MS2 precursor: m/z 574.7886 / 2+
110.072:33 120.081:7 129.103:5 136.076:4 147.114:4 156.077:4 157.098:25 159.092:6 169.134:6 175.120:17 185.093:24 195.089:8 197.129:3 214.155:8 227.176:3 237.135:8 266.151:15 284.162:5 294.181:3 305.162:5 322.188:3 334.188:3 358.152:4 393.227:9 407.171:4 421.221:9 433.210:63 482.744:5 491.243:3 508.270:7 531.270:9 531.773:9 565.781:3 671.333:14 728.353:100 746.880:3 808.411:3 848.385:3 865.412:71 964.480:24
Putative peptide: SPVHGYWFR
Estimated confidence: very strong
Modified residues: none
Formula: C56H73N15O12
Mass error: +5.5 ppm
Share of listed intensity explained: 94%
Source protein: Myeloid cell surface antigen CD33 (CD33, P20138)
Position in protein: 54-62
Species: Homo sapiens
Precursor neutral mass: 1147.563 Da
Marked peaks:
y1: 175.120
y2: 322.188
y3: 508.270
y4: 671.333
y5: 728.353
y6: 865.412
y6++: 433.210
y7: 964.480
y7++: 482.744
y8++: 531.270
b2: 185.093
b3: 284.162
b4: 421.221
y2-NH3: 305.162
y3-NH3: 491.243
y6-NH3: 848.385
b3-H2O: 266.151
a2: 157.098
a4: 393.227
precursor-H2O++: 565.781
int PV-CO: 169.134
int HG: 195.089
int PV: 197.129
int VH: 237.135
int PVH: 334.188
int HGY: 358.152
int GYW: 407.171
imm(H): 110.072
imm(F): 120.081
imm(Y): 136.076
imm(W): 159.092
y8++ iso1: 531.773

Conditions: The sample derives from Homo sapiens. Precursor fragmentation: HCD.